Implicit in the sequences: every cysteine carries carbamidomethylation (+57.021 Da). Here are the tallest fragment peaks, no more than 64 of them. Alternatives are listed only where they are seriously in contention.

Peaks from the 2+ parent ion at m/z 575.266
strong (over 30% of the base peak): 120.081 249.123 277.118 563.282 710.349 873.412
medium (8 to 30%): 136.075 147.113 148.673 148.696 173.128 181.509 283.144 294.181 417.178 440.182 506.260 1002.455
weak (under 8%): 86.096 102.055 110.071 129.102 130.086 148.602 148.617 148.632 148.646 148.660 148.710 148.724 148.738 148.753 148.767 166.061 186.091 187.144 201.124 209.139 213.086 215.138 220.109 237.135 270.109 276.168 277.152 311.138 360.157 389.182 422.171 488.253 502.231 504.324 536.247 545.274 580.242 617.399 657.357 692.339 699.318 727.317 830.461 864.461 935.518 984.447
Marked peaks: y1 +K 147.113 | y2 +F 294.181 | y4 +PD 506.260 | y5 +G 563.282 | y6 +F 710.349 | y7 +Y 873.412 | y8 +E 1002.455 | b2 +FE 277.118 | b3 +Y 440.182 | y1-H2O 129.102 | y1-NH3 130.086 | y2-H2O 276.168 | y2-NH3 277.152 | y4-H2O 488.253 | y5-H2O 545.274 | y6-H2O 692.339 | y8-H2O 984.447 | b3-H2O 422.171 | a2 249.123 | internal-PD 213.086 | internal-GPD 270.109 | internal-YF-CO 283.144 | internal-YF 311.138 | internal-PDF 360.157 | internal-FGPD 417.178 | immonium E 102.055 | immonium F 120.081 | immonium Y 136.075
Best match: FEYFGPDFK
Estimated confidence: near certain
Alternatives: nothing close
PTMs: none; Calculated mass: 1148.5179 Da; Cleavages seen: 7 of 8; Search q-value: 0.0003; Stretches of unproven order: P6-D7

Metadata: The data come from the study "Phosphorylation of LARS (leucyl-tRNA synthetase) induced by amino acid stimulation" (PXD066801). The sample was obtained from Homo sapiens. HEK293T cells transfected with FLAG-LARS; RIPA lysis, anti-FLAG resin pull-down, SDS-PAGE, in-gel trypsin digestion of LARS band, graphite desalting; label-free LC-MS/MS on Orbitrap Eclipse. Protein cleavage by trypsin. Source instrument: Orbitrap Eclipse.